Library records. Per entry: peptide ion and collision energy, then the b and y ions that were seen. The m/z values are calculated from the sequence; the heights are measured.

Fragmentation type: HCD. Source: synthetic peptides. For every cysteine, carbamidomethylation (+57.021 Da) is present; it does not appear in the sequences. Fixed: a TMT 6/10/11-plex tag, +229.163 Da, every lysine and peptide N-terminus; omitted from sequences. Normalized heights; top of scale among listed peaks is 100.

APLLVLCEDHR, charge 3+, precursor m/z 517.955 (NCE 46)
-----
(156.5926,1) (y2^2)
(175.1190,40) (y1)
(301.2073,79) (b1)
(312.1779,83) (y2)
(398.2601,27) (b2)
(427.2048,5) (y3)
(511.3441,100) (b3)
(556.2474,4) (y4)
(624.4282,51) (b4)
(716.2781,13) (y5)
(723.4966,7) (b5)
(829.3621,8) (y6)
(928.4305,3) (y7)
-----

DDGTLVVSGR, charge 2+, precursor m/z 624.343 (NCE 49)
-----
(175.1190,77) (y1)
(232.1404,25) (y2)
(319.1725,24) (y3)
(345.1971,54) (b1)
(418.2408,12) (y4)
(460.2241,66) (b2)
(517.2455,36) (b3)
(517.3093,4) (y5)
(618.2932,100) (b4)
(630.3933,4) (y6)
(731.3773,41) (b5)
(788.4625,17) (y8)
(830.4457,7) (b6)
(903.4894,5) (y9)
-----

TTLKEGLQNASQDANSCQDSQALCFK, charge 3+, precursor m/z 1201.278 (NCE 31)
-----
(331.2179,7) (b1)
(376.2757,39) (y1)
(432.2656,5) (b2)
(451.8074,8) (b4^2)
(516.3287,14) (b5^2)
(523.3442,33) (y2)
(545.3496,10) (b3)
(601.3815,12) (b7^2)
(665.4108,16) (b8^2)
(683.3748,75) (y3)
(722.4322,30) (b9^2)
(757.9507,38) (b10^2)
(796.4589,43) (y4)
(801.4668,20) (b11^2)
(865.4961,23) (b12^2)
(867.4960,50) (y5)
(902.6075,11) (b4)
(923.0095,100) (b13^2)
(958.5281,35) (b14^2)
(995.5546,17) (y6)
(1015.5496,39) (b15^2)
(1031.6501,13) (b5)
(1059.0656,13) (b16^2)
(1082.5865,52) (y7)
(1139.0809,13) (b17^2)
(1197.6135,28) (y8)
(1203.1102,9) (b18^2)
(1260.6237,46) (b19^2)
(1304.1396,11) (b20^2)
(1325.6721,14) (y9)
(1329.8142,11) (b8)
(1368.1689,9) (b21^2)
(1443.8572,10) (b9)
(1485.7028,12) (y10)
(1572.7347,14) (y11)
(1757.8148,7) (y13)
-----

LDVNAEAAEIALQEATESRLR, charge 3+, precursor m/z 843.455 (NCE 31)
-----
(175.1190,40) (y1)
(222.6557,1) (y3^2)
(266.1717,34) (y4^2)
(288.2030,10) (y2)
(330.6930,1) (y5^2)
(343.2543,22) (b1)
(381.2169,4) (y6^2)
(416.7354,42) (y7^2)
(444.3041,3) (y3)
(458.2812,62) (b2)
(481.2567,5) (y8^2)
(531.3362,21) (y4)
(545.2860,5) (y9^2)
(557.3496,13) (b3)
(601.8280,10) (y10^2)
(637.3466,12) (y11^2)
(660.3787,4) (y5)
(671.3926,13) (b4)
(693.8886,35) (y12^2)
(742.4297,17) (b5)
(758.4099,4) (y13^2)
(761.4265,6) (y6)
(793.9285,5) (y14^2)
(829.4470,57) (y15^2)
(832.4636,13) (y7)
(871.4723,42) (b6)
(893.9683,8) (y16^2)
(929.4869,13) (y17^2)
(942.5094,25) (b7)
(961.5061,14) (y8)
(986.5084,29) (y18^2)
(1013.5465,22) (b8)
(1036.0426,100) (y19^2)
(1089.5647,16) (y9)
(1093.5560,57) (y20^2)
(1121.0817,25) (b19^2)
(1142.5891,73) (b9)
(1177.6237,42) (b20^2)
(1202.6488,12) (y10)
(1255.6731,18) (b10)
(1273.6859,12) (y11)
(1326.7102,22) (b11)
(1386.7699,5) (y12)
(1439.7943,12) (b12)
-----

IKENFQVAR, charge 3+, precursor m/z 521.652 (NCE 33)
-----
(175.1190,100) (y1)
(246.1561,6) (y2)
(343.2543,12) (b1)
(345.2245,6) (y3)
(350.7597,16) (b2^2)
(415.2810,32) (b3^2)
(472.3025,50) (b4^2)
(473.2831,8) (y4)
(545.8367,34) (b5^2)
(609.8660,81) (b6^2)
(610.8511,30) (y8^2)
(620.3515,7) (y5)
(659.4002,42) (b7^2)
(694.9188,39) (b8^2)
(734.3944,8) (y6)
(863.4370,4) (y7)
-----

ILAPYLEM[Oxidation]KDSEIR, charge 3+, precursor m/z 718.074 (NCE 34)
-----
(175.1190,40) (y1)
(288.2030,100) (y2)
(343.2543,50) (b1)
(456.3383,30) (b2)
(504.2776,60) (y4)
(527.3754,60) (b3)
(562.3026,10) (y7^2)
(787.4915,20) (b5)
(813.4240,10) (y11^2)
(824.9728,30) (b10^2)
(905.4846,10) (y13^2)
(933.0102,20) (b12^2)
-----